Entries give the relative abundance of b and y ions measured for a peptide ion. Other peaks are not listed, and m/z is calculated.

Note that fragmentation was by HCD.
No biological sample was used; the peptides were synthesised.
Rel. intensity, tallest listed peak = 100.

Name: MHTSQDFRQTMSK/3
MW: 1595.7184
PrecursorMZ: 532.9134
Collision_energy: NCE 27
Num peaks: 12
147.113 10 y1
234.145 7 y2
269.107 47 b2
370.154 4 b3
449.234 88 y7^2
570.777 4 y9^2
614.293 20 y10^2
616.777 5 b10^2
664.817 100 y11^2
700.272 18 b6
725.814 5 b12^2
733.346 25 y12^2

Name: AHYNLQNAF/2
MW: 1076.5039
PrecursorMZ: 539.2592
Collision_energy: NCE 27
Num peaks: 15
166.086 100 y1
209.103 25 b2
237.123 41 y2
300.150 12 b5^2
351.166 11 y3
364.180 41 b6^2
372.167 17 b3
421.201 80 b7^2
456.720 69 b8^2
479.225 3 y4
486.210 42 b4
599.294 80 b5
727.352 98 b6
841.395 94 b7
912.432 69 b8

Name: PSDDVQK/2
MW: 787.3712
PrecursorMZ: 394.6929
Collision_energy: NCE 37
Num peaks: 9
147.113 74 y1
185.092 20 b2
275.171 31 y2
300.119 24 b3
374.240 51 y3
415.146 100 b4
489.267 13 y4
604.294 4 y5
691.326 28 y6

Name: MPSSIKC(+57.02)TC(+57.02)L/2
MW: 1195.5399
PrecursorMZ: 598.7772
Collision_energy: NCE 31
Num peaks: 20
132.102 9 y1
229.101 18 b2
292.133 31 y2
316.133 15 b3
393.180 5 y3
402.691 1 b7^2
403.165 6 b4
453.215 3 b8^2
484.731 1 y8^2
516.249 6 b5
533.257 100 y9^2
553.211 9 y4
644.344 3 b6
681.306 36 y5
794.390 13 y6
804.374 4 b7
881.422 24 y7
905.422 7 b8
968.454 47 y8
1065.507 39 y9

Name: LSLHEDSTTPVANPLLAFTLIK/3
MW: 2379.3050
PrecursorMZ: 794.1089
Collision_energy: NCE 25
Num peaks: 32
147.113 7 y1
201.123 2 b2
260.197 4 y2
373.281 3 y3
451.266 2 b4
474.329 7 y4
492.735 5 b9^2
508.331 79 y9^2
541.262 20 b10^2
565.353 17 y10^2
590.796 30 b11^2
600.871 2 y11^2
621.397 15 y5
626.314 32 b12^2
683.336 20 b13^2
692.434 31 y6
695.336 4 b6
698.932 51 y13^2
731.862 12 b14^2
749.456 3 y14^2
805.518 34 y7
883.416 7 b8
918.602 16 y8
984.463 55 b9
1015.655 100 y9
1129.698 36 y10
1180.584 18 b11
1200.735 23 y11
1251.622 17 b12
1299.803 3 y12
1365.664 17 b13
1396.856 8 y13

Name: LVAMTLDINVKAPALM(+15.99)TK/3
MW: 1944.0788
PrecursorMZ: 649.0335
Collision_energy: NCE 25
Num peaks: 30
147.113 1 y1
213.160 20 b2
248.160 1 y2
284.197 8 b3
395.196 1 y3
415.237 1 b4
438.255 1 y8^2
487.789 1 y9^2
508.280 1 y4
516.285 1 b5
544.810 1 y10^2
579.317 1 y5
601.352 3 y11^2
658.866 5 y12^2
676.370 3 y6
715.408 8 y13^2
744.396 1 b7
747.407 3 y7
765.932 23 y14^2
831.452 21 y15^2
849.470 1 b16^2
857.480 1 b8
866.970 100 y16^2
875.502 3 y8
916.505 6 y17^2
974.570 1 y9
1070.591 1 b10
1088.613 2 y10
1201.697 1 y11
1316.724 1 y12

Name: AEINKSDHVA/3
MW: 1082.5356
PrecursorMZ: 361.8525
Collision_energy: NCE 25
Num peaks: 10
189.123 23 y2
201.087 46 b2
326.182 7 y3
385.693 52 y7^2
442.235 100 y8^2
497.751 58 b9^2
506.757 46 y9^2
528.241 34 y5
656.336 32 y6
770.379 36 y7

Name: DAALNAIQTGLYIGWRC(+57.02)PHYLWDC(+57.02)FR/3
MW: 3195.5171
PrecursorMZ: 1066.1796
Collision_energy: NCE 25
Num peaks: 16
187.071 25 b2
258.108 78 b3
371.193 26 b4
482.218 19 y3
556.273 57 b6
669.357 18 b7
926.912 35 y13^2
983.454 25 y14^2
1064.985 23 y15^2
1150.038 33 y17^2
1151.065 22 b20^2
1200.562 65 y18^2
1264.591 98 y19^2
1321.133 100 y20^2
1356.652 67 y21^2
1358.161 17 b23^2

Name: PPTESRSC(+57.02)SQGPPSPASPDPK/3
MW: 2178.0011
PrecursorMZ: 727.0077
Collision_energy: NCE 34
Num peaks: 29
147.113 11 y1
195.113 2 b2
244.166 100 y2
425.203 2 b4
456.245 7 y4
496.756 3 y10^2
525.267 1 y11^2
543.277 4 y5
565.748 4 b10^2
594.259 9 b11^2
642.786 4 b12^2
691.312 2 b13^2
711.367 9 y7
734.828 9 b14^2
783.354 1 b15^2
798.399 3 y8
818.873 6 b16^2
862.389 6 b17^2
877.910 2 y17^2
895.452 10 y9
968.429 29 b19^2
992.505 3 y10
992.955 4 y19^2
1041.481 10 y20^2
1049.526 3 y11
1130.490 5 b10
1187.511 8 b11
1468.649 2 b14
1511.679 2 y15

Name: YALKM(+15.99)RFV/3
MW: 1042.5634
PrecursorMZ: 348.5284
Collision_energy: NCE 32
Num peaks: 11
118.086 11 y1
235.108 15 b2
265.155 10 y2
348.697 73 y5^2
390.215 3 b6^2
405.239 55 y6^2
421.256 42 y3
440.757 25 y7^2
568.291 100 y4
696.386 91 y5
809.470 5 y6

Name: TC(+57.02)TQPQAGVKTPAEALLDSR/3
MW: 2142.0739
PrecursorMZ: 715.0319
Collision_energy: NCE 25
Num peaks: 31
175.119 1 y1
262.086 41 b2
262.151 16 y2
363.133 9 b3
377.178 3 y3
486.261 8 y9^2
490.262 4 y4
491.192 13 b4
536.266 2 b10^2
536.785 4 y10^2
586.790 5 b11^2
600.833 5 y11^2
603.346 3 y5
674.383 4 y6
678.878 6 y13^2
714.396 6 y14^2
735.356 2 b14^2
770.875 1 b15^2
778.426 2 y15^2
787.340 2 b7
803.426 5 y7
826.952 100 y16^2
874.463 3 y8
890.981 8 y17^2
941.505 63 y18^2
943.430 3 b9
971.516 15 y9
1021.520 2 y19^2
1072.563 6 y10
1172.573 2 b11
1200.658 2 y11